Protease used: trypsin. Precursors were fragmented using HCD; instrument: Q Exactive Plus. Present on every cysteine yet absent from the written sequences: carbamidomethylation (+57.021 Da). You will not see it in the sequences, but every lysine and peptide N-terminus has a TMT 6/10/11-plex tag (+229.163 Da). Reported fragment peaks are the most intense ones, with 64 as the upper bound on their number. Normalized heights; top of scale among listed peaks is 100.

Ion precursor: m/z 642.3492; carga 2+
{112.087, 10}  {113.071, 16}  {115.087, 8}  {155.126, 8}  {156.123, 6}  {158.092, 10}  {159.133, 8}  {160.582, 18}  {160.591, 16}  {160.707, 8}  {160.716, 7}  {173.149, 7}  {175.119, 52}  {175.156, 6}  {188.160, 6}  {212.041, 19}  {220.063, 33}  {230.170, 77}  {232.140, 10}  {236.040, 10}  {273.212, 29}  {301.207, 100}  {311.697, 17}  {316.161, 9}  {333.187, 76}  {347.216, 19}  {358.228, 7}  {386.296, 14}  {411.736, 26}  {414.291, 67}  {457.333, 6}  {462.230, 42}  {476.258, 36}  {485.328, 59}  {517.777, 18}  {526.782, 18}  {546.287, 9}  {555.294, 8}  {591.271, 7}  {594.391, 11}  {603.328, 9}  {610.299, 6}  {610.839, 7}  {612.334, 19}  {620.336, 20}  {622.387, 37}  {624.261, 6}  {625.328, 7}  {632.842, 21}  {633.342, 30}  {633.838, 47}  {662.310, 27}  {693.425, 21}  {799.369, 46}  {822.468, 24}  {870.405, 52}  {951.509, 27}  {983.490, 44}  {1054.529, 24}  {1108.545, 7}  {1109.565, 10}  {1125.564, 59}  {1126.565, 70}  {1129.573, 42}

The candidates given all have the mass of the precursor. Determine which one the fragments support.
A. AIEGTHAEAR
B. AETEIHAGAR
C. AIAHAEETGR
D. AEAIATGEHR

C fits best.

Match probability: 99%
Fragment annotation:
| m/z | ion |
|---|---|
| 112.087 | imm. R-NH3 |
| 158.092 | y1-NH3 |
| 175.119 | y1 |
| 230.170 | whole tag |
| 232.140 | y2 |
| 273.212 | a1 |
| 301.207 | b1 |
| 316.161 | y3-NH3 |
| 333.187 | y3 |
| 347.216 | b5^2 |
| 386.296 | a2 |
| 411.736 | b6^2 |
| 414.291 | b2 |
| 457.333 | a3 |
| 462.230 | y4 |
| 476.258 | b7^2 |
| 485.328 | b3 |
| 517.777 | b8-H2O^2 |
| 526.782 | b8^2 |
| 546.287 | b9-H2O^2 |
| 555.294 | b9^2 |
| 591.271 | y5 |
| 594.391 | a4 |
| 622.387 | b4 |
| 633.342 | parent-H2O^2 |
| 633.838 | parent-NH3^2 |
| 662.310 | y6 |
| 693.425 | b5 |
| 799.369 | y7 |
| 822.468 | b6 |
| 870.405 | y8 |
| 951.509 | b7 |
| 983.490 | y9 |